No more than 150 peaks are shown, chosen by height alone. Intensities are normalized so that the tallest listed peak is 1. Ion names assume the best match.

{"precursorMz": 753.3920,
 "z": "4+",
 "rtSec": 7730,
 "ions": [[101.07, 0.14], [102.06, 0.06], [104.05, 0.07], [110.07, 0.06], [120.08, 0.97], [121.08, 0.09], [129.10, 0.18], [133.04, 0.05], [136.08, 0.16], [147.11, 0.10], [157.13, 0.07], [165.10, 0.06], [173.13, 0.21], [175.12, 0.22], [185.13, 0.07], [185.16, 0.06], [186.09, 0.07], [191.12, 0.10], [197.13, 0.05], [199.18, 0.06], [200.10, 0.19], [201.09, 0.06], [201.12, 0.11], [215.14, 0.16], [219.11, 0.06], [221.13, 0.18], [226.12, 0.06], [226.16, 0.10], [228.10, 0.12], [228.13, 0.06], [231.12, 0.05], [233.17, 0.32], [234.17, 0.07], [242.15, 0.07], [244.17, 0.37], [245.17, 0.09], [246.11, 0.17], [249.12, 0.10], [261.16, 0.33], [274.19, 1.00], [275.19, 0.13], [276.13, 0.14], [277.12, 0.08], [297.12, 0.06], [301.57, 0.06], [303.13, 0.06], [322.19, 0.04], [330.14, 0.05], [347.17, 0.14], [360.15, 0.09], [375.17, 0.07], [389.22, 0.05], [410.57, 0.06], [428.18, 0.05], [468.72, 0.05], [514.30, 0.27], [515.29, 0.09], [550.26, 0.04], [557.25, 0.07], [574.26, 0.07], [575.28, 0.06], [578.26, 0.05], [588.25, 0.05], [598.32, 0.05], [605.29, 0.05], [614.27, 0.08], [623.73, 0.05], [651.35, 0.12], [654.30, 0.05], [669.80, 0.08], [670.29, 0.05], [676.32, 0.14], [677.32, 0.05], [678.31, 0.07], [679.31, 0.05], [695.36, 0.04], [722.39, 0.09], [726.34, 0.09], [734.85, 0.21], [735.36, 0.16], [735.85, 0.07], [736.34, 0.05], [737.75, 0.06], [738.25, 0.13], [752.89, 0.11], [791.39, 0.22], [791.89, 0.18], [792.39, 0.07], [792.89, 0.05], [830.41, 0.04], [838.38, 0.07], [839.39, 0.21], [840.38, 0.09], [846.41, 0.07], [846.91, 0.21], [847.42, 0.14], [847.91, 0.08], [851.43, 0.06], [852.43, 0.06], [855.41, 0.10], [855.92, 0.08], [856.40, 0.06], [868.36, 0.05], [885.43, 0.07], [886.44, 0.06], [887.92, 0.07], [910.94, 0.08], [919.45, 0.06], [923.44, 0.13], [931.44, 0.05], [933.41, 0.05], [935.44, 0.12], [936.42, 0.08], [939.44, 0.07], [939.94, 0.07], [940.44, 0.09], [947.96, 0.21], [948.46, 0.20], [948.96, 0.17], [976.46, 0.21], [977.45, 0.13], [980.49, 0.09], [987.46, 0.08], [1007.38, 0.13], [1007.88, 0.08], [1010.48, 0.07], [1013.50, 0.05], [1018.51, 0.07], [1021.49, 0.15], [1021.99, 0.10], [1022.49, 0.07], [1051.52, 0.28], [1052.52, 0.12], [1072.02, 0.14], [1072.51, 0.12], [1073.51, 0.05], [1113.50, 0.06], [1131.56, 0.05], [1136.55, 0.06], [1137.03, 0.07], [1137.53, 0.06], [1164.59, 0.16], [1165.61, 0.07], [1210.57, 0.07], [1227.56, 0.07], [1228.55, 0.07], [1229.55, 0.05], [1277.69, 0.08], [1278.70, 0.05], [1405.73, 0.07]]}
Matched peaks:
  175.12 y1
  514.30 y4
  651.35 y5
  722.39 y6
  851.43 y7
  980.49 y8
  1051.52 y9
  1164.59 y10
  1277.69 y11
  1405.73 y12
  1018.51 y18 2+
  261.16 b2
  233.17 a2
  242.15 int. GAI
  101.07 immonium Q
  102.06 immonium E
  110.07 immonium H
  120.08 immonium F
  121.08 immonium F M+1
  234.17 a2 M+1
  852.43 y7 M+1
  1052.52 y9 M+1
  1278.70 y11 M+1
Proposed peptides:
- IFVSSGAITVNNDSTVQLLAEEAHPLER [0.90]
Calculated monoisotopic mass: 3009.5407 Da; Error: -0.6 ppm; Intensity explained: 23%; Backbone bonds with an ion: 12 of 27; Protein match: F-ATPase delta subunit (DPMN_057212, A0A9D4CUV5)
Apparently also in the isolation window: SGTFQAFETFGQQLLQNHHYASEDVR, 4+, precursor 753.36. Ions: b3 246.11, y2 274.19, y3 389.22, y5 605.29, y6 676.32, y7 839.39, y9 1113.50

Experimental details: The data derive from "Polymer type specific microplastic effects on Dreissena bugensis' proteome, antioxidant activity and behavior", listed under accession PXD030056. The sample was taken from Dreissena rostriformis bugensis. Sample conditions: material: digestive gland. Proteolysis was carried out with trypsin. Instrument = Q Exactive HF-X.